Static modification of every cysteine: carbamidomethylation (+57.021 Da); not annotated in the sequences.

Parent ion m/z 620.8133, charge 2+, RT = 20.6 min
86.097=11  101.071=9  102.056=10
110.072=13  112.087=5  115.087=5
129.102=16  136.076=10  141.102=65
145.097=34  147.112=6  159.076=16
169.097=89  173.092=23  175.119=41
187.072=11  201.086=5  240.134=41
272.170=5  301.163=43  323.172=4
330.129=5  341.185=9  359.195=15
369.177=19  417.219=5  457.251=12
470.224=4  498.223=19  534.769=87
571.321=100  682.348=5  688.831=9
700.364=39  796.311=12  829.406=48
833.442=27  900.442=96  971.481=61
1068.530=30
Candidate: TAPAAEEPAVER [confident, 99%]
Share of listed intensity explained: 78%
Backbone bonds with an ion: 7 of 11
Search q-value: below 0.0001
Protein: Cobalamin biosynthesis protein COBIJ (cobI, Q0RNA7)
Residues: 288-299
Species: Frankia alni
Residues whose order the peaks leave open: T1-A2, P8-E11
Annotation: 175.119 [y1] | 571.321 [y5] | 700.364 [y6] | 829.406 [y7] | 900.442 [y8] | 971.481 [y9] | 1068.530 [y10] | 534.769 [y10++] | 173.092 [b2] | 341.185 [b4] | 682.348 [y6-H2O] | 323.172 [b4-H2O] | 145.097 [a2] | 141.102 [internal AP-CO] | 169.097 [internal AP] | 201.086 [internal AE] | 240.134 [internal APA] | 330.129 [internal AEE] | 369.177 [internal PAAE] | 498.223 [internal PAAEE] | 102.056 [immonium E] | 112.087 [immonium R-NH3]

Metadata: The sample was prepared from Frankia alni ACN14a. Recorded for this sample: strain: ACN14a. The proteins had been digested by trypsin. Mass spectrometer: Q Exactive.